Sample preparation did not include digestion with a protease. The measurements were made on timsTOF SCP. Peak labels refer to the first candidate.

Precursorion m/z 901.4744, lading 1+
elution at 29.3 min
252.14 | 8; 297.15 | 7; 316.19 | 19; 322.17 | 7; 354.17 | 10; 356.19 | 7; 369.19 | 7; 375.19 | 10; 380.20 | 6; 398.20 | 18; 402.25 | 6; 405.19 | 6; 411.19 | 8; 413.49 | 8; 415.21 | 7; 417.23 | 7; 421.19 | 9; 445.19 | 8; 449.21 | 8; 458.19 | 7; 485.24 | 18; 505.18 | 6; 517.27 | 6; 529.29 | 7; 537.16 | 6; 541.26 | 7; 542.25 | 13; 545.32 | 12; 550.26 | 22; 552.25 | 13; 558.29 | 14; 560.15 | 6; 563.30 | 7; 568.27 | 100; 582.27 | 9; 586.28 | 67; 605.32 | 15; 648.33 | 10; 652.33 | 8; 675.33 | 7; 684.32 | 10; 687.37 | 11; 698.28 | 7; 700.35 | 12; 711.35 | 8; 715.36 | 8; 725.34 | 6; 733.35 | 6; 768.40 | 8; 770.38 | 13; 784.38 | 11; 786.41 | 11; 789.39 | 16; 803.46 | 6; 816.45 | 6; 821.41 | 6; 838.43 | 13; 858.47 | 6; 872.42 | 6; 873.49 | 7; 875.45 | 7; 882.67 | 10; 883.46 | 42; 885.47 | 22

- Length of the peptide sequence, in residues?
  Length: 9 residues.

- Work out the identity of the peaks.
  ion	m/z
b3	297.15
y3	316.19
b4-H2O	380.20
b4	398.20
y4	417.23
b5	485.24
a6	558.29
b6-H2O	568.27
b6	586.28
y6	605.32
y7-H2O	715.36
y7	733.35
b8	770.38
precursor-H2O	883.46

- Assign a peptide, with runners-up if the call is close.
  APQTSTPSL [99%]

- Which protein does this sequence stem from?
  Dual specificity protein phosphatase 16 (DUSP16, Q9BY84), residues 545 to 553.

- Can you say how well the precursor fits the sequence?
  The m/z calculates to 901.4625, so the error is +13.2 ppm.

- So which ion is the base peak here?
  Identity of m/z 568.27: b6-H2O - the first 6 residues (APQTST), charge 1+ after loss of water.